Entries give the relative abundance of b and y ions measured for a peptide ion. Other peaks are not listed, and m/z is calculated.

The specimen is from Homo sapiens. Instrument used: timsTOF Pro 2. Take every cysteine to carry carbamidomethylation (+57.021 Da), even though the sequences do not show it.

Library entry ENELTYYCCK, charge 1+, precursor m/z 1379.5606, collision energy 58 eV
467.174 67 y3
630.237 56 y4
793.301 39 y5
894.348 15 y6
1233.455 100 b9

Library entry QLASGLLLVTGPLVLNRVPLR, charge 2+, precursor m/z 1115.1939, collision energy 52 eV
313.187 77 b3
457.241 100 b5
484.324 91 y4
570.325 31 b6
683.409 97 b7

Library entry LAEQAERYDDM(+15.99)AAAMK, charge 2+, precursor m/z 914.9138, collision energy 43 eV
278.153 68 y2
314.171 23 b3
349.190 55 y3
420.228 47 y4
491.265 56 y5
638.300 100 y6
753.327 47 y7
798.410 32 b7
868.354 26 y8
961.474 31 b8
1076.501 40 b9
1187.518 21 y10
1191.528 54 b10
1316.561 43 y11
1409.600 22 b12
1480.637 11 b13
1682.715 26 b15

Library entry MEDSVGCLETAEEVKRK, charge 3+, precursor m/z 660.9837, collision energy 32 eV
261.090 24 b2
330.214 22 y5^2+
376.117 24 b3
431.309 7 y3
463.149 27 b4
480.777 7 y8^2+
530.377 17 y4
562.218 48 b5
601.841 39 y10^2+
659.420 33 y5
681.856 7 y11^2+
710.367 67 y12^2+
759.901 46 y13^2+
779.270 7 b7
788.462 65 y6
803.417 32 y14^2+
859.500 39 y7
860.930 100 y15^2+
925.452 17 y16^2+
960.547 43 y8
1089.590 7 y9
1202.674 7 y10
1419.726 7 y12

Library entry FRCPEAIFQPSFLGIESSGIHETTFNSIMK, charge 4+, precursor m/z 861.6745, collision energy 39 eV
278.153 79 y2
304.177 24 b2
381.174 49 b6^2+
391.237 62 y3
437.716 100 b7^2+
464.207 50 b3
478.269 11 y4
511.250 41 b8^2+
535.763 26 y9^2+
561.260 61 b4
575.279 12 b9^2+
592.312 11 y5
604.292 10 y10^2+
660.834 87 y11^2+
689.345 68 y12^2+
690.303 25 b5
740.856 76 b12^2+
761.340 11 b6
776.377 36 y14^2+
825.909 64 b14^2+
840.428 37 y7
874.424 85 b7
897.441 25 y16^2+
925.951 55 y17^2+
941.476 24 y8
982.493 24 y18^2+
1021.492 60 b8
1062.515 72 b19^2+
1070.519 37 y9
1099.544 11 y20^2+
1148.070 42 y21^2+
1149.551 82 b9
1187.586 34 b21^2+
1207.578 53 y10
1320.662 22 y11
1333.636 11 b11
1377.683 23 y12
1377.694 25 y25^2+
1480.704 10 b12
1490.742 25 y27^2+

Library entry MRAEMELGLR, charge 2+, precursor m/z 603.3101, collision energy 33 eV
345.224 46 y3
359.186 44 b3
458.309 98 y4
488.229 41 b4
587.351 70 y5
619.269 44 b5
718.392 65 y6
748.312 93 b6
847.434 46 y7
918.417 100 b8
918.471 76 y8
1031.501 20 b9

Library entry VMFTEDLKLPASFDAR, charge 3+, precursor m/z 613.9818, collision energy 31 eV
231.116 77 b2
246.156 22 y2
361.183 10 y3
382.190 23 y7^2+
438.732 65 y8^2+
502.780 52 y9^2+
508.251 10 y4
559.322 49 y10^2+
595.283 39 y5
608.275 23 b5
666.321 86 y6
681.357 59 y12^2+
731.880 63 y13^2+
763.373 100 y7
805.415 74 y14^2+
870.935 41 y15^2+
876.457 35 y8
1004.552 50 y9
1117.636 9 y10
1232.663 20 y11
1361.706 10 y12

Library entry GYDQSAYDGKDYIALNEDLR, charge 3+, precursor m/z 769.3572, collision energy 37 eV
288.203 72 y2
336.119 39 b3
403.230 13 y3
464.178 15 b4
532.273 32 y4
543.230 7 b10^2+
551.210 7 b5
600.744 34 b11^2+
611.309 13 y10^2+
646.315 65 y5
675.357 22 y11^2+
682.276 30 b12^2+
703.867 12 y12^2+
759.400 53 y6
761.381 15 y13^2+
774.336 29 b14^2+
785.310 15 b7
830.437 100 y7
842.912 22 y14^2+
878.431 47 y15^2+
900.337 13 b8
921.947 31 y16^2+
943.521 33 y8
985.976 47 y17^2+
1043.490 13 y18^2+
1066.476 15 b19^2+
1085.453 33 b10
1106.584 32 y9
1200.480 16 b11
1221.611 28 y10
1363.544 26 b12
1406.727 7 y12
1476.628 7 b13
1521.754 6 y13
1547.665 7 b14
1684.818 20 y14

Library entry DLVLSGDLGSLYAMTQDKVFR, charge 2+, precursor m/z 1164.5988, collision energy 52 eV
421.256 30 y3
441.271 76 b4
528.303 16 b5
549.351 66 y4
664.378 60 y5
700.351 60 b7
813.435 100 b8
893.484 18 y7
1095.562 33 y9
1233.636 19 b12
1258.625 15 y10
1371.709 18 y11
1458.741 15 y12
1628.846 90 y14